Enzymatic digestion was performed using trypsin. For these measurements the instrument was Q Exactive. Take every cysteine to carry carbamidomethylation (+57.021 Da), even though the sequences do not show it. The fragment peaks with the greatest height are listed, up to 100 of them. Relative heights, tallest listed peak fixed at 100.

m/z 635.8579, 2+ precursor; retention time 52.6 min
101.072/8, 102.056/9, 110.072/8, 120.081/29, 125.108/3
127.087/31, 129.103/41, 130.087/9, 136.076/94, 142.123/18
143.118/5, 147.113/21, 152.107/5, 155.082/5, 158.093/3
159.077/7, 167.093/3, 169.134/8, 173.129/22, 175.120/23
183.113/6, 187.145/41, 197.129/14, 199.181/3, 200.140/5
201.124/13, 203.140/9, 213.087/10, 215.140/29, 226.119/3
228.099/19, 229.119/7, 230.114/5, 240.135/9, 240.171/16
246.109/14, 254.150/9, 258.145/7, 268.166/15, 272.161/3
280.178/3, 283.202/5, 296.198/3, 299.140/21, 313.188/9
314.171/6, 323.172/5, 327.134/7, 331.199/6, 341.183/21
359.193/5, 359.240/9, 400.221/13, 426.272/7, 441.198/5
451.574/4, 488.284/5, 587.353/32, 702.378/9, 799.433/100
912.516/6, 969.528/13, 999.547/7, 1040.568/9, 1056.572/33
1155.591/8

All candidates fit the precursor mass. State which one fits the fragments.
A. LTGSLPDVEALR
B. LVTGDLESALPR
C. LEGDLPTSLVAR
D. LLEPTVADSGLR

Candidate A. Matches among the b and y ions: 13 for A, 2 for B, 1 for C and 2 for D.

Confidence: 99%
Peaks accounted for:
* 175.120 = y1
* 359.240 = y3
* 488.284 = y4
* 587.353 = y5
* 702.378 = y6
* 799.433 = y7
* 400.221 = y7(2+)
* 912.516 = y8
* 999.547 = y9
* 1056.572 = y10
* 215.140 = b2
* 272.161 = b3
* 359.193 = b4
* 158.093 = y1-17
* 197.129 = b2-18
* 254.150 = b3-18
* 341.183 = b4-18
* 187.145 = a2
* 331.199 = a4
* 228.099 = int. TGS-18
* 240.135 = int. GSL-18
* 246.109 = int. TGS
* 258.145 = int. GSL
* 314.171 = int. EAL
* 441.198 = int. PDVE
* 102.056 = E immonium